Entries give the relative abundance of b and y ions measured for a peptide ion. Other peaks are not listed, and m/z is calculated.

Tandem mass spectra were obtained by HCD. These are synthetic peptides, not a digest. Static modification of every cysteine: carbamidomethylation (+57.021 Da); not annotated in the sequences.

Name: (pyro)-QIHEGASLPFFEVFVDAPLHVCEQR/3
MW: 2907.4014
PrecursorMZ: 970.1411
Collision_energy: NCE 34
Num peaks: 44
175.1190 18 y1
303.1775 31 y2
362.1823 88 b3
410.2034 3 b8++
414.6927 34 y6++
432.2201 6 y3
458.7298 15 b9++
471.2347 5 y7++
491.2249 43 b4
519.7611 35 y8++
532.2640 5 b10++
548.2463 45 b5
555.2797 28 y9++
592.2508 32 y4
605.7982 11 b11++
612.7932 5 y10++
619.2834 52 b6
662.3273 7 y11++
670.3195 13 b12++
691.3192 36 y5
706.3155 43 b7
719.8537 3 b13++
735.8616 8 y12++
785.3958 5 y13++
793.3879 2 b14++
819.3995 57 b8
828.3781 34 y6
916.4523 3 b9
923.4512 2 y15++
941.4622 12 y7
1038.5149 100 y8
1045.5118 10 y17++
1063.5208 44 b10
1109.5520 62 y9
1209.5991 4 y21++
1210.5891 15 b11
1224.5790 61 y10
1323.6473 31 y11
1339.6317 22 b12
1438.7002 10 b13
1470.7158 31 y12
1569.7842 10 y13
1585.7686 4 b14
1698.8268 4 y14

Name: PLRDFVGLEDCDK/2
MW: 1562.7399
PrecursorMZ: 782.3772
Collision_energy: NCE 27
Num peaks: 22
147.1128 39 y1
262.1397 28 y2
367.2452 10 b3
422.1704 90 y3
482.2722 31 b4
537.1973 60 y4
571.7957 6 b10++
629.3406 22 b5
666.2399 36 y5
677.3088 8 y11++
709.3245 91 b12++
728.4090 76 b6
779.3240 10 y6
785.4304 24 b7
836.3455 59 y7
898.5145 55 b8
935.4139 11 y8
1027.5571 65 b9
1082.4823 24 y9
1142.5841 100 b10
1302.6147 21 b11
1417.6416 40 b12

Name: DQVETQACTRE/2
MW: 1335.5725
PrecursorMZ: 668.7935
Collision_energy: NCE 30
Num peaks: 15
244.0928 100 b2
304.1616 5 y2
343.1612 23 b3
405.2092 7 y3
433.1953 2 y7++
472.2038 6 b4
547.2507 2 y9++
565.2399 16 y4
573.2515 3 b5
636.2770 29 y5
764.3356 22 y6
772.3472 1 b7
865.3832 52 y7
994.4258 61 y8
1093.4943 38 y9

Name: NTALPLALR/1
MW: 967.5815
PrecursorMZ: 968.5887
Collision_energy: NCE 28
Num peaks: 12
175.1190 100 y1
216.0979 24 b2
287.1350 41 b3
359.2401 12 y3
400.2191 41 b4
497.2718 14 b5
569.3770 35 y5
610.3559 9 b6
681.3930 30 b7
682.4610 14 y6
753.4981 15 y7
794.4771 24 b8

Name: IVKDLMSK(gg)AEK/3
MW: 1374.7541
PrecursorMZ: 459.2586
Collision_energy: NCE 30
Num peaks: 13
147.1128 45 y1
213.1598 17 b2
276.1554 10 y2
347.1925 28 y3
456.2816 18 b4
569.3657 27 b5
582.3081 77 y9++
589.3304 19 y4
631.8423 55 y10++
676.3624 100 y5
807.4029 20 y6
920.4870 14 y7
1035.5139 36 y8

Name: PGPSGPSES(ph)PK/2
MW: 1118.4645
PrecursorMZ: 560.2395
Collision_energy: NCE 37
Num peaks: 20
147.1128 12 y1
155.0815 100 b2
244.1656 78 y2
252.1343 4 b3
339.1663 10 b4
362.6493 9 y6++
391.1600 5 y7++
396.1878 11 b5
411.1639 15 y3
483.2024 53 y9++
493.2405 5 b6
540.2065 2 y4
580.2725 3 b7
627.2385 9 y5
709.3151 4 b8
724.2913 38 y6
781.3128 69 y7
868.3448 92 y8
965.3976 22 y9
1022.4190 40 y10

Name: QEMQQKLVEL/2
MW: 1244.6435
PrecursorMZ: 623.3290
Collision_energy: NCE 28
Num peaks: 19
132.1019 100 y1
258.1085 100 b2
261.1445 80 y2
360.2129 36 y3
387.1842 12 b6++
389.1489 40 b3
443.7262 32 b7++
493.2604 16 b8++
517.2075 28 b4
557.7817 44 b9++
601.3920 44 y5
645.2661 36 b5
729.4505 52 y6
773.3610 28 b6
886.4451 68 b7
985.5135 88 b8
988.5496 88 y8
1114.5562 24 b9
1117.5922 16 y9

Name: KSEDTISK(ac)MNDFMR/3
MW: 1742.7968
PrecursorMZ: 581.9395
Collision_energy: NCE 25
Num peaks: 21
175.1190 10 y1
306.1594 8 y2
341.6525 3 y5++
345.1768 2 b3
381.1874 5 b7++
407.1727 18 y6++
453.2278 22 y3
460.2038 5 b4
466.2402 6 b8++
492.2255 18 y7++
535.7415 34 y8++
561.2515 22 b5
568.2548 28 y4
674.3356 60 b6
682.2977 100 y5
761.3676 21 b7
813.3382 93 y6
931.4731 48 b8
983.4437 14 y7
1062.5135 8 b9
1070.4757 22 y8